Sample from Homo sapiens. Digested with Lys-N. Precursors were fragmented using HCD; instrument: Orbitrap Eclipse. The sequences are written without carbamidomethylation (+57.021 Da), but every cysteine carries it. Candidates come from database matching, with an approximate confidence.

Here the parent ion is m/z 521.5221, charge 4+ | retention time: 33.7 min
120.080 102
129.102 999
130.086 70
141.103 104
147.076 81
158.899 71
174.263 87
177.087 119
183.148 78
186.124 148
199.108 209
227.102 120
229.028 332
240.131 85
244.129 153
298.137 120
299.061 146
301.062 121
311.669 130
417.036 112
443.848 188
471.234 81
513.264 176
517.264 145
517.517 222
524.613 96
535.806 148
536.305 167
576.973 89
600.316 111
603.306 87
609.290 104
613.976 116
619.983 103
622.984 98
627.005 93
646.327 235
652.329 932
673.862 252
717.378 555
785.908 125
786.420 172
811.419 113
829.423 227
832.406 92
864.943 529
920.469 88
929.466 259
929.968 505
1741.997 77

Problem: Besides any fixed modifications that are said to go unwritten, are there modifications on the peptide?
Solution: Modifications to report: none.

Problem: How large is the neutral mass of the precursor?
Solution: Subtract 1.00728 from the m/z and multiply the result by 4: 2082.059 Da.

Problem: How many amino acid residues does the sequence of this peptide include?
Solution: It has 19 residues.

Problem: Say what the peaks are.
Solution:
  120.080 Imm-F
  177.087 y2
  199.108 internal PE-CO
  227.102 internal PE
  298.137 internal PEA
  471.234 internal ENRA
  513.264 b5
  517.264 p-NH3⁴⁺
  517.517 p-NH3⁴⁺ iso1
  535.806 y10²⁺
  536.305 y10²⁺ iso1
  603.306 b16³⁺
  619.983 y17³⁺
  652.329 y18³⁺
  673.862 y12²⁺
  717.378 y13²⁺
  785.908 y14²⁺
  829.423 y15²⁺
  864.943 y16²⁺
  929.466 y17²⁺
  929.968 y17²⁺ iso1

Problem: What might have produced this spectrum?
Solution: KPEASHSFENRAPRVTVSA
Probability: 0.99

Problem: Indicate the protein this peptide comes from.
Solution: Isoform 2 of NADH dehydrogenase [ubiquinone] flavoprotein 3, mitochondrial (NDUFV3, P56181-2), residues 187 to 205.

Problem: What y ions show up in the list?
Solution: y2, y10, y12, y13, y14, y15, y16, y17 and y18.

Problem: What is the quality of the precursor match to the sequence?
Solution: The m/z calculates to 521.5224, so the error is -0.6 ppm.